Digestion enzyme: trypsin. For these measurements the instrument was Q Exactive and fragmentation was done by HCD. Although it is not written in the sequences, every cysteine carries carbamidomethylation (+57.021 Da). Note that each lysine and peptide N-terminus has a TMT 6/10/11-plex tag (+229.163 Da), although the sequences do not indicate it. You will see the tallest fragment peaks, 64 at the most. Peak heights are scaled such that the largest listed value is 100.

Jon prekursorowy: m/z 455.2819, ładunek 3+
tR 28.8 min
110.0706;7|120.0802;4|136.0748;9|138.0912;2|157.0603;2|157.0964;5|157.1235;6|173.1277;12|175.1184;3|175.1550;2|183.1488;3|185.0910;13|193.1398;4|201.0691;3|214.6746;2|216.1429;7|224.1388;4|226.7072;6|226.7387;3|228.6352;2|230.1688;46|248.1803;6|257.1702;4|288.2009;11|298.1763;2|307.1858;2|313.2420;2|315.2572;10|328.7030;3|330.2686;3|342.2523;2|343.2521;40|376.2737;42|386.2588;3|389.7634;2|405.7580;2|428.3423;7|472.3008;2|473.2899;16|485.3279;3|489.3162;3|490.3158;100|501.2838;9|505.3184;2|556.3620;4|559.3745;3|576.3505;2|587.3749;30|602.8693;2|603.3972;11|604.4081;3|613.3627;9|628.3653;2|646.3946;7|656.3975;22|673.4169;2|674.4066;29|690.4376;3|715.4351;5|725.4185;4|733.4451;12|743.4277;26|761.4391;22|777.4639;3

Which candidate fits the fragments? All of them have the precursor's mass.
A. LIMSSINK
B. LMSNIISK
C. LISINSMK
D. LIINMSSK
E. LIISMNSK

LIMSSINK, listed as A.

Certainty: 99%
Assigned peaks:
| m/z | ion |
|---|---|
| 376.2737 | y1 +K |
| 490.3158 | y2 +N |
| 603.3972 | y3 +I |
| 690.4376 | y4 +S |
| 777.4639 | y5 +S |
| 343.2521 | b1 +L |
| 587.3749 | b3 +IM |
| 674.4066 | b4 +S |
| 761.4391 | b5 +S |
| 472.3008 | y2-H2O |
| 473.2899 | y2-NH3 |
| 656.3975 | b4-H2O |
| 743.4277 | b5-H2O |
| 315.2572 | a1 |
| 428.3423 | a2 |
| 733.4451 | a5 |
| 230.1688 | tag ion |
| 604.4081 | y3+i |